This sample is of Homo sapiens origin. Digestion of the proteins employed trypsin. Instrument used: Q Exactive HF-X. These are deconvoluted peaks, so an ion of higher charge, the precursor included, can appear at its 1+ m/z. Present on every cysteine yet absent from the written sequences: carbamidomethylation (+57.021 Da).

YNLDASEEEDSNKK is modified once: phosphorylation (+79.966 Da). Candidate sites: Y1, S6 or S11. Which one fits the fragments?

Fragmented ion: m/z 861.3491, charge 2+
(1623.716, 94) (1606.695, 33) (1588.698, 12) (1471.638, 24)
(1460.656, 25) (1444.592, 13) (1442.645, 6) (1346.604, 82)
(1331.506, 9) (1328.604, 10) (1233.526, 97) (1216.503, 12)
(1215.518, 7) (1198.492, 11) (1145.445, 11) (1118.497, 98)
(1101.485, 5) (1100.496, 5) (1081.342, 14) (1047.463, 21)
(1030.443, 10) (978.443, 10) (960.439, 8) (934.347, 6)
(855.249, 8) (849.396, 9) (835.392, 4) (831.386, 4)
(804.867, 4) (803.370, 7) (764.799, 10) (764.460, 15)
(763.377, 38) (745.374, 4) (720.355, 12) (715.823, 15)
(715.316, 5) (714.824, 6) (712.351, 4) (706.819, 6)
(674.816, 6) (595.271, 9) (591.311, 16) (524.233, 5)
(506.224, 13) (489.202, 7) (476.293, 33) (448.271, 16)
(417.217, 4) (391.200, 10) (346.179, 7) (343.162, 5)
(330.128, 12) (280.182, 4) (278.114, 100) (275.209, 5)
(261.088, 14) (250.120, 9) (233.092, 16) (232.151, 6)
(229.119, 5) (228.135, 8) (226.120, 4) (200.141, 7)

Looking at b2 at 278.114, b4 at 506.224 and y12 at 1444.592, the match is with S6, not with Y1. A modification at S6 accounts for y5 at 591.311, y6 at 720.355 and y8 at 978.443, whereas one at S11 does not. Answer: S6 (YNLDAS[Phospho]EEEDSNKK).

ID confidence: near certain
Annotated peaks: {"int(NL-CO)": 200.141, "int(NL)": 228.135, "int(LD)": 229.119, "a2": 250.120, "b2-NH3": 261.088, "y2": 275.209, "b2": 278.114, "int(NLD)": 343.162, "b3": 391.200, "b4-NH3": 489.202, "b4": 506.224, "y9-H3PO4^2": 524.233, "y5": 591.311, "y6": 720.355, "y7-H2O": 831.386, "y7": 849.396, "y8-H2O": 960.439, "y8": 978.443, "y9-H3PO4": 1047.463, "y10-H3PO4": 1118.497, "y9": 1145.445, "y11-H3PO4": 1233.526, "y11": 1331.506, "y12-H3PO4": 1346.604, "y12": 1444.592, "y13-H3PO4": 1460.656}